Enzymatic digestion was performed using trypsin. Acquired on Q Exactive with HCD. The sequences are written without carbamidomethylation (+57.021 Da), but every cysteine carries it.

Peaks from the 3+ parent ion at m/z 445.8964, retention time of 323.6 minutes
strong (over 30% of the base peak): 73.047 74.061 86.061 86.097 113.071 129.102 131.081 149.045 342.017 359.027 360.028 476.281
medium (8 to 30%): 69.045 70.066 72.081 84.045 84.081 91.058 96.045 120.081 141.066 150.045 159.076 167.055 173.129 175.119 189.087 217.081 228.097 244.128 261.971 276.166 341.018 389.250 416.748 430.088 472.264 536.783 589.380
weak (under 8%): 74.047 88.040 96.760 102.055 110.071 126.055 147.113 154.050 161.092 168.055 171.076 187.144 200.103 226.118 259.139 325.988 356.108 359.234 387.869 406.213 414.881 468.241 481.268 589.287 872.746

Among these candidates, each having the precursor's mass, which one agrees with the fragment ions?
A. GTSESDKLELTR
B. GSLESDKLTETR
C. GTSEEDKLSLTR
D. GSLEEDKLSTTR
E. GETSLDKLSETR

GTSEEDKLSLTR, listed as C.

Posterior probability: 99%
Fragment matches: 74.061 is immonium T, 84.045 is immonium E-H2O, 84.081 is immonium K-NH3, 86.097 is immonium L/I, 88.040 is immonium D, 102.055 is immonium E, 131.081 is a2, 141.066 is b2-H2O, 159.076 is b2, 175.119 is y1, 228.097 is b3-H2O, 259.139 is y2-NH3, 276.166 is y2, 359.234 is y6 2+, 389.250 is y3, 416.748 is y7 2+, 472.264 is y8-H2O 2+, 476.281 is y4, 481.268 is y8 2+, 536.783 is y9-H2O 2+